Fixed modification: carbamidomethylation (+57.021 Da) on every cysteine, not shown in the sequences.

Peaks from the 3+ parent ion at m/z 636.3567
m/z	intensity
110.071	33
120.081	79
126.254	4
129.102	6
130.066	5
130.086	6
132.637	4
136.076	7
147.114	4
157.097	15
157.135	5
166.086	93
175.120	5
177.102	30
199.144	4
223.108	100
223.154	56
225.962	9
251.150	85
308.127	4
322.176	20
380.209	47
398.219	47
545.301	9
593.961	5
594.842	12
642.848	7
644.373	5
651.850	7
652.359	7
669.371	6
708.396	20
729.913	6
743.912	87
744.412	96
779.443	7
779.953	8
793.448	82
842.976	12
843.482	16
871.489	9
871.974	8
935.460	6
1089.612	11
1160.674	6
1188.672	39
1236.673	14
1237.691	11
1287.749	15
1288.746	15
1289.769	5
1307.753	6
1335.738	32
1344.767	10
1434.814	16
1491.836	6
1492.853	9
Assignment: HIFPPNLERPTLAVVGF
Reliability: 0.99
Elemental formula: C91H139N23O22 | Calculated monoisotopic mass: 1906.0465 Da | Error: +0.9 ppm | Bonds covered: 8 of 16 | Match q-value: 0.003 | Measured neutral mass: 1906.048 Da | Order not shown by the fragments: H1-I2, P4-T11
Interpreted peaks:
- imm H, 110.071
- imm F, 120.081
- internal VG-CO, 129.102
- internal VG, 157.097
- y1, 166.086
- internal VV, 199.144
- y2, 223.108
- a2, 223.154
- b2, 251.150
- y3, 322.176
- b3-H2O, 380.209
- b3, 398.219
- b11-H2O^2, 642.848
- b11^2, 651.850
- b12^2, 708.396
- b13^2, 743.912
- b13^2 isotope, 744.412
- b14^2, 793.448
- b15^2, 842.976
- b15^2 isotope, 843.482
- b16^2, 871.489
- y14-H2O, 1491.836

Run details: This one is from Scophthalmus maximus. Experimental condition: material: liver lipid droplets; time: 48 hours post-injection; treatment: PBS injection (control). The proteins had been digested by trypsin. Tandem mass spectra were obtained on Q Exactive HF by means of HCD fragmentation.